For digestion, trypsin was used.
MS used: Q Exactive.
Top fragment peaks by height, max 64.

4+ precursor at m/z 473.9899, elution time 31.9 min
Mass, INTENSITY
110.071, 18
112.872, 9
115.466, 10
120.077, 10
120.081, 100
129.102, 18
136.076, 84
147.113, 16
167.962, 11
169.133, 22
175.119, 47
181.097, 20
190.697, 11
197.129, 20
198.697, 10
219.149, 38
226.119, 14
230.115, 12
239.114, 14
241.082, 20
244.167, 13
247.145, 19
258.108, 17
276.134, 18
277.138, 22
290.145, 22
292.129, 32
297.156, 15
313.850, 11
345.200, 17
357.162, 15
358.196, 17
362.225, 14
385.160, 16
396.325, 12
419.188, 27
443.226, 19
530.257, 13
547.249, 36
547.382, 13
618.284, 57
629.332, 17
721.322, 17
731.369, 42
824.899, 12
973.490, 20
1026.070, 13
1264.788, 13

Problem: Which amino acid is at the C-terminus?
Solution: It is arginine (R).

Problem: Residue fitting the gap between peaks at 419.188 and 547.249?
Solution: Between the peaks lies a gap of 128.061, matching glutamine (Q), for which the residue mass is 128.059.

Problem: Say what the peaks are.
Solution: 136.076 -> imm(Y) | 618.284 -> y5 | 175.119 -> y1 | 731.369 -> y6 | 547.249 -> y4 | 419.188 -> y3 | 290.145 -> y2 | 973.490 -> y8 | 443.226 -> b4 | 629.332 -> b6 | 297.156 -> b3-H2O | 226.119 -> b2-H2O | 530.257 -> b5

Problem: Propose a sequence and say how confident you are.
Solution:
- DKAQSVYQELLAQEDR (prob. 99%)

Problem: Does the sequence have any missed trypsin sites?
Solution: Missed cleavage count: 1; located after K2.

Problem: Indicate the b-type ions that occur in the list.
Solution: b4, b5 and b6.